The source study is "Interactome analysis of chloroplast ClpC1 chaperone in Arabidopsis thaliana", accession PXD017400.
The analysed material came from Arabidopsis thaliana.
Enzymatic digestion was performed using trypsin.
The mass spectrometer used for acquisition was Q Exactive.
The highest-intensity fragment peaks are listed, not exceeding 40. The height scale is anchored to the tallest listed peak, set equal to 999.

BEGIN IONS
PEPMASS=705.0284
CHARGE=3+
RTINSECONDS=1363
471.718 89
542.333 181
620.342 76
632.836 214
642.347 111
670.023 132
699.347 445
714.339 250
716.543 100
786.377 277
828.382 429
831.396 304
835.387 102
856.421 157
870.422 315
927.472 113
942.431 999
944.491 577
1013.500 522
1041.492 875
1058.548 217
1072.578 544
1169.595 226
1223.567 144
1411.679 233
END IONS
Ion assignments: 542.33 is y5 | 831.40 is y7 +EC(+57.02) | 944.49 is y8 +L | 1072.58 is y9 +K | 714.34 is b6 | 828.38 is b7 +N | 942.43 is b8 +N | 471.72 is b8²⁺ | 1041.49 is b9 +V | 1169.60 is b10 +K | 786.38 is b13²⁺ +LEC(+57.02) | 870.42 is b15²⁺ +PA | 927.47 is y8-NH3 | 632.84 is b11-H2O²⁺ | 1013.50 is a9 | 699.35 is precursor-NH3³⁺
First choice: VVRDEN(+0.98)NNVKLEC(+57.02)PAINK (0.75) or VVRDENN(+0.98)NVKLEC(+57.02)PAINK (0.10)
The fragments leave the site open.